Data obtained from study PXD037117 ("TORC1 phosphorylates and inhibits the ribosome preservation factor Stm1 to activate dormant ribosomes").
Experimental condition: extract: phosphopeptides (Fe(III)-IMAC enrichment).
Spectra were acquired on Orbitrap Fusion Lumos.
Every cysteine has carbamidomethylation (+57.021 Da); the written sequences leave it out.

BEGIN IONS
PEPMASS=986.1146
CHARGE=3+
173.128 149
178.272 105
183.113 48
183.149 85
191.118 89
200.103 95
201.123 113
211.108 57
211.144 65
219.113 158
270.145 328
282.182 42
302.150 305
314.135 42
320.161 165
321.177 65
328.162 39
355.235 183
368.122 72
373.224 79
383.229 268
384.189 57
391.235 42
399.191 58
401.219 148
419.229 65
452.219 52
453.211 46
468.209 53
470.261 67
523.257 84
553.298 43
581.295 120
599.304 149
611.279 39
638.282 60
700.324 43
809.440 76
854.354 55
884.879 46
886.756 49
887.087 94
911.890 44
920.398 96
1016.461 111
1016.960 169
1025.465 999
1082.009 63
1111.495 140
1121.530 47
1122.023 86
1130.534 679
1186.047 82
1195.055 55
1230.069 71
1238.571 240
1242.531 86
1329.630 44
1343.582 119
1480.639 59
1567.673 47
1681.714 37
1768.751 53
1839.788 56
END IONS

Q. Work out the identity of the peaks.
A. a2 at 173.128, b2-18 at 183.113, internal-PI-28 at 183.149, b2 at 201.123, internal-PI at 211.144, b3-98 at 270.145, internal-PIA at 282.182, internal-SEP at 314.135, y3 at 321.177, b3 at 368.122, b4-98 at 383.229, y4 at 452.219, b5-98 at 470.261, y5 at 523.257, b6-98 at 599.304, y6 at 638.282, b8-98 at 809.440, y8 at 854.354, y17^2 at 884.879, y18-17^2 at 911.890, y18^2 at 920.398, y20-18^2 at 1016.461, y20-17^2 at 1016.960, y20^2 at 1025.465, y21^2 at 1082.009, y11 at 1111.495, y22-18^2 at 1121.530, y22-17^2 at 1122.023, y22^2 at 1130.534, y23-18^2 at 1186.047, y23^2 at 1195.055, y24-17^2 at 1230.069, y24^2 at 1238.571, y12 at 1242.531, y26-98^2 at 1329.630, y13 at 1343.582, y14 at 1480.639, y15 at 1567.673, y16 at 1681.714, y17 at 1768.751, y18 at 1839.788

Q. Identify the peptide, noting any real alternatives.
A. SLS(ph)ISEPIPIASNSHTMGSLTDDAMSSK (0.85); alternatively S(ph)LSISEPIPIASNSHTMGSLTDDAMSSK (0.15)
Too few site-determining ions to place the modification firmly.

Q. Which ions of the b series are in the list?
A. b2 and b3.

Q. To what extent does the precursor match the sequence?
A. Referenced to the computed m/z of 986.1154, the error is -0.8 ppm.

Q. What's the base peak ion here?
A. The ion y20^2 accounts for m/z 1025.465: the last 20 residues (PIASNSHTMGSLTDDAMSSK), charge 2+.

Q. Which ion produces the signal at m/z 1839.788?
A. That peak, m/z 1839.788, is y18: the last 18 residues (ASNSHTMGSLTDDAMSSK), charge 1+.